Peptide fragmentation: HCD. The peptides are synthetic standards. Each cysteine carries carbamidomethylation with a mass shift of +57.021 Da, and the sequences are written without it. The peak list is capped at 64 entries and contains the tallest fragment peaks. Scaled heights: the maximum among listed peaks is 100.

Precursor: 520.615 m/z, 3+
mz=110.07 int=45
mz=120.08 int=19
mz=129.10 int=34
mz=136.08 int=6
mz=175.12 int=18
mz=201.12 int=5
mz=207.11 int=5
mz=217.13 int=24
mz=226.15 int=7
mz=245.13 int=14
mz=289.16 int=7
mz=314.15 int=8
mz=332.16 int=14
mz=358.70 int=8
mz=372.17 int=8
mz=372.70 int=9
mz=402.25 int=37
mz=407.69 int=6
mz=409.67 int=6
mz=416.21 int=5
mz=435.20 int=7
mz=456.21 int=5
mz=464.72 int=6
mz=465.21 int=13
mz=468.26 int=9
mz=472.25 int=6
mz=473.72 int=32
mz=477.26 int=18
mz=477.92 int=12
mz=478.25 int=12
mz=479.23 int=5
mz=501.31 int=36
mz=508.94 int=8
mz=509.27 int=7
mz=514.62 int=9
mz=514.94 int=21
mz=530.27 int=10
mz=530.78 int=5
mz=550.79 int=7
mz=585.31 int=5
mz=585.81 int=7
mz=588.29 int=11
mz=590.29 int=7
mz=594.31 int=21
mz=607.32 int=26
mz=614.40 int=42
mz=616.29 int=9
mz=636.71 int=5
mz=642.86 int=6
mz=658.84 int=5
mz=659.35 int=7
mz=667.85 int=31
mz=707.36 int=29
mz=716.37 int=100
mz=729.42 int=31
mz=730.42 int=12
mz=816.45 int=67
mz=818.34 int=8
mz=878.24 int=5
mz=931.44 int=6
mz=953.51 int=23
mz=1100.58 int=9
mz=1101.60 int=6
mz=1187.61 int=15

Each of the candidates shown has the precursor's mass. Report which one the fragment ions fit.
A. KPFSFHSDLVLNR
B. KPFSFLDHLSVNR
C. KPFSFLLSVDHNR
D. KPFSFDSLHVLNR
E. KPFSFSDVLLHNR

A, sequence KPFSFHSDLVLNR.

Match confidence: very strong, 99%
Fragment annotation: 716.37 (y12^2+) | 816.45 (y7) | 110.07 (imm. H) | 614.40 (y5) | 402.25 (y3) | 501.31 (y4) | 473.72 (b8^2+) | 667.85 (y11^2+) | 729.42 (y6) | 707.36 (y12-H2O^2+) | 607.32 (b5) | 217.13 (internal PF-CO) | 953.51 (y8) | 594.31 (y10^2+) | 514.94 (p-NH3^3+) | 120.08 (imm. F) | 477.26 (y8^2+) | 175.12 (y1) | 1187.61 (y10) | 245.13 (internal PF) | 332.16 (internal PFS) | 465.21 (b8-NH3^2+) | 478.25 (y12^3+ M+1) | 477.92 (y12^3+) | 530.27 (b9^2+) | 616.29 (internal PFSFH) | 1100.58 (y9) | 514.62 (p-H2O^3+) | 372.70 (b6^2+) | 468.26 (y8-H2O^2+) | 372.17 (internal SFH) | 314.15 (internal PFS-H2O) | 585.81 (y10-H2O^2+ M+1) | 590.29 (b5-NH3) | 289.16 (y2) | 226.15 (b2) | 550.79 (y9^2+) | 659.35 (y11-H2O^2+ M+1) | 464.72 (b8-H2O^2+) | 407.69 (b7-NH3^2+) | 479.23 (internal PFSF) | 585.31 (y10-H2O^2+) | 416.21 (b7^2+) | 658.84 (y11-H2O^2+)